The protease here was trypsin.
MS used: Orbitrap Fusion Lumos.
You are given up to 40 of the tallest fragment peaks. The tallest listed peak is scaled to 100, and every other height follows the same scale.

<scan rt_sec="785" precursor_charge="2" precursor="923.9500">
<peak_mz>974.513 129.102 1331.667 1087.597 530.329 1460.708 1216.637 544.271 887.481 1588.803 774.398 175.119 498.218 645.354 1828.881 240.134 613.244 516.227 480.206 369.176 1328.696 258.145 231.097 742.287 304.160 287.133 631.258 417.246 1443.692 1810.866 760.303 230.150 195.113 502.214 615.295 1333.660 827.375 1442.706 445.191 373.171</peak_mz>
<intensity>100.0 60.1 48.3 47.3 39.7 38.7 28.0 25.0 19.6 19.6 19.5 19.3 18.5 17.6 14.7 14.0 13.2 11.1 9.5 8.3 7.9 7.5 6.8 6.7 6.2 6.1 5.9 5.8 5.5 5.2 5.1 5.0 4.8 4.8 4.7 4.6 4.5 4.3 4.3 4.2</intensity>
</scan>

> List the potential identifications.
  EEKEDEISLEDLIER (0.99)

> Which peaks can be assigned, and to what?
[(175.119, "y1"), (230.150, "int(EK-CO)"), (231.097, "a2"), (240.134, "int(EK-H2O)"), (258.145, "int(EK)"), (287.133, "y2-NH3"), (304.160, "y2"), (369.176, "b3-H2O"), (373.171, "int(KED)"), (417.246, "y3"), (445.191, "int(DEIS)"), (498.218, "b4-H2O"), (502.214, "int(EKED)"), (516.227, "b4"), (530.329, "y4"), (613.244, "b5-H2O"), (631.258, "b5"), (645.354, "y5"), (742.287, "b6-H2O"), (760.303, "b6"), (774.398, "y6"), (887.481, "y7"), (974.513, "y8"), (1087.597, "y9"), (1216.637, "y10"), (1331.667, "y11"), (1442.706, "y12-H2O"), (1443.692, "y12-NH3"), (1460.708, "y12"), (1588.803, "y13")]